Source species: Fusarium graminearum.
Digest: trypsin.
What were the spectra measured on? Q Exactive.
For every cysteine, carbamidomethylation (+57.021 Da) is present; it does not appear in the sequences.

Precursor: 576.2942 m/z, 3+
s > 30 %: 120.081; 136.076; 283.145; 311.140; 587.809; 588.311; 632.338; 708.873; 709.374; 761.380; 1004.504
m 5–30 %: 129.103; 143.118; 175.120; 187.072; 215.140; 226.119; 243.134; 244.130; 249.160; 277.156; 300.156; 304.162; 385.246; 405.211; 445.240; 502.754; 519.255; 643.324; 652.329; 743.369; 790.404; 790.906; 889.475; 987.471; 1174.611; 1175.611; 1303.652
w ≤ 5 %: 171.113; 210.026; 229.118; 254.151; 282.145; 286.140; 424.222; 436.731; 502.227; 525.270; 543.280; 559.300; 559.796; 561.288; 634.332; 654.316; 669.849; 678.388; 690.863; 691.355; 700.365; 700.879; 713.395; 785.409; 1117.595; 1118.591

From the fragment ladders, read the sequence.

A precursor at m/z 576.2942 with charge 3+ means a neutral mass of 1725.861 Da.

y ions read from the C-terminal end; the starting point is water plus a proton (19.018):
y1 175.120: +156.102 = R
y2 304.162: +129.042 = E
y3 405.211: +101.049 = T
y4 519.255: +114.044 = N
y5 632.338: +113.083 = L/I
y6 761.380: +129.042 = E
y7 889.475: +128.095 = K
y8 1004.504: +115.029 = D
y9 1117.595: +113.091 = L/I
y10 1174.611: +57.016 = G
y11 1303.652: +129.041 = E
MH+ - last y ion: 423.22 = a gap that this step does not resolve

b series, read from the N-terminus, starting from a proton (1.007):
b2 311.140: +310.133 = a mass that would fit F + Y
b3 424.222: +113.082 = L/I

Partial sequence: {310.133}LEGLDKELNTER. Mass does not tell L from I, so L stands for either.

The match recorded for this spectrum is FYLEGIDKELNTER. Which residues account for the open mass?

310.133 Da is FY, whose residues add up to 310.132.
Whole peptide: calculated 1725.857 Da, measured 1725.861.

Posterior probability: 0.99
Fragment ions: 175.120: y1, 304.162: y2, 405.211: y3, 519.255: y4, 632.338: y5, 761.380: y6, 889.475: y7, 445.240: y7²⁺, 1004.504: y8, 502.754: y8²⁺, 1117.595: y9, 559.300: y9²⁺, 1174.611: y10, 587.809: y10²⁺, 1303.652: y11, 652.329: y11²⁺, 708.873: y12²⁺, 790.404: y13²⁺, 311.140: b2, 424.222: b3, 502.227: y4-NH3, 743.369: y6-H2O, 436.731: y7-NH3²⁺, 987.471: y8-NH3, 643.324: y11-H2O²⁺, 700.365: y12-NH3²⁺, 283.145: a2, 143.118: int(GI-CO), 171.113: int(GI), 187.072: int(EG), 215.140: int(LE-CO), 229.118: int(ID), 243.134: int(LE), 244.130: int(DK), 249.160: int(YL-CO), 277.156: int(YL), 282.145: int(LEG-H2O), 286.140: int(GID), 300.156: int(LEG), 120.081: imm F, 136.076: imm Y, 588.311: y10²⁺+i, 709.374: y12²⁺+i, 790.906: y13²⁺+i, 1118.591: y9+i, 1175.611: y10+i